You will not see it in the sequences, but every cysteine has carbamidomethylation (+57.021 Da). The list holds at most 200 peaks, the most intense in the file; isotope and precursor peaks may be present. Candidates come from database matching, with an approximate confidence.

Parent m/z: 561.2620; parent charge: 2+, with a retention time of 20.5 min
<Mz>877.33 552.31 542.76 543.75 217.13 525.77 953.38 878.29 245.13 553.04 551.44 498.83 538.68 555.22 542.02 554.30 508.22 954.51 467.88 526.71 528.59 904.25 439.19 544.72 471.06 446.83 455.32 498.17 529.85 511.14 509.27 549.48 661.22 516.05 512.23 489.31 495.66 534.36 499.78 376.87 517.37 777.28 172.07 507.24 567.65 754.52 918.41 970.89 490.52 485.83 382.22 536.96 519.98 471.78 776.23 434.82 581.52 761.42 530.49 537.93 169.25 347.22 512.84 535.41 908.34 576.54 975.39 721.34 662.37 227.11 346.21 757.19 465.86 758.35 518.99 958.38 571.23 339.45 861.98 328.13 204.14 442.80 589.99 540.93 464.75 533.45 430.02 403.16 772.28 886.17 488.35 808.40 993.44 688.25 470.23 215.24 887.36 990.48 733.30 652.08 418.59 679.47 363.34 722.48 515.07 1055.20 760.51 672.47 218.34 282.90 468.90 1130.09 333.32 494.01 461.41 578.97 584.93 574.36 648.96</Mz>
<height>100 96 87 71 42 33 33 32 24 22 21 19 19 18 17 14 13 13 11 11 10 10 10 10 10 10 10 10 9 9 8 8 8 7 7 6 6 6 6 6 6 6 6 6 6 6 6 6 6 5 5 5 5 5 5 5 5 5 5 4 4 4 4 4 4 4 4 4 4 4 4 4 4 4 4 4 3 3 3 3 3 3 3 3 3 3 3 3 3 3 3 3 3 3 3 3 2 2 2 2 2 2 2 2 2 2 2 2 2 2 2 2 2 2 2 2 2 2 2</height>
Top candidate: MITDENAEAK
How sure: 0.99
Mods: none | Formula: C45H76N12O19S | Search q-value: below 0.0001 | From protein: Trigger factor (tig, A0ABT5UNS9) | Residues: 152-161 | Observed mass: 1120.509 Da | Order not shown by the fragments: E5-A7
Explained peaks: y3 at 347.22, y6 at 661.22, y7 at 776.23, y8 at 877.33, y8 2+ at 439.19, y9 at 990.48, b2 at 245.13, b3 at 346.21, b8 at 904.25, b9 at 975.39, b2-H2O at 227.11, b3-H2O at 328.13, b7-H2O at 757.19, b9-NH3 at 958.38, a2 at 217.13, p-H2O 2+ at 552.31, p-NH3 2+ at 553.04, y6 iso1 at 662.37, y8 iso1 at 878.29

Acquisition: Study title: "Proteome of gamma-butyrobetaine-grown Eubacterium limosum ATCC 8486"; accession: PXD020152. Biological source: Eubacterium limosum. Cleavage enzyme: trypsin. Which instrument? Orbitrap Fusion. Fragment masses are of low resolution, good to about 0.5 m/z.